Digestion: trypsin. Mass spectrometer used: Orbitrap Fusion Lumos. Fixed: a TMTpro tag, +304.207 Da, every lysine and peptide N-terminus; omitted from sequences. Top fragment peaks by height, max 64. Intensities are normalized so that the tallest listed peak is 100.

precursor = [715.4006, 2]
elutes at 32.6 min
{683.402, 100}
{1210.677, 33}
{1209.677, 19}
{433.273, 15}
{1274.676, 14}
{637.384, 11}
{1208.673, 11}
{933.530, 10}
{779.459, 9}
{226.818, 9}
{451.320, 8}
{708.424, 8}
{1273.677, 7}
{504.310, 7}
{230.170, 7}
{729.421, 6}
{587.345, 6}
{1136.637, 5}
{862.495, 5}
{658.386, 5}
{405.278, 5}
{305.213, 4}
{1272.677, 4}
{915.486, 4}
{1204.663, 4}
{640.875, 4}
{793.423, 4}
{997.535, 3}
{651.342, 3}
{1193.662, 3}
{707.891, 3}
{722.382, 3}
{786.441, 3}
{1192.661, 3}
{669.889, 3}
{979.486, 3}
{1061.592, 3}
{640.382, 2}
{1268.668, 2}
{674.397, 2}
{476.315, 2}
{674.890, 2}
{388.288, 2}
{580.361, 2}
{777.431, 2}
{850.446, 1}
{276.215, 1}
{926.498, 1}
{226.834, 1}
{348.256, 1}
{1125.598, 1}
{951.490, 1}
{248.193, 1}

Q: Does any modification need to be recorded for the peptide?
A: Yes, record oxidation on M3.

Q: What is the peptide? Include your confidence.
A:
1. QAM(+15.99)AAGEK | 0.98

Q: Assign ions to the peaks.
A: y1 at 451.320, y2 at 580.361, y3 at 637.384, y4 at 708.424, y5 at 779.459, y6 at 926.498, y7 at 997.535, b1 at 433.273, b2 at 504.310, b3 at 651.342, b4 at 722.382, b5 at 793.423, b6 at 850.446, b7 at 979.486, y6-CH4SO at 862.495, y7-CH4SO at 933.530, b3-CH4SO at 587.345, b4-CH4SO at 658.386, b5-CH4SO at 729.421, b6-CH4SO at 786.441, b7-CH4SO at 915.486, a1 at 405.278, a2 at 476.315, a7 at 951.490, precursor-CH4SO^2 at 683.402, whole tag at 305.213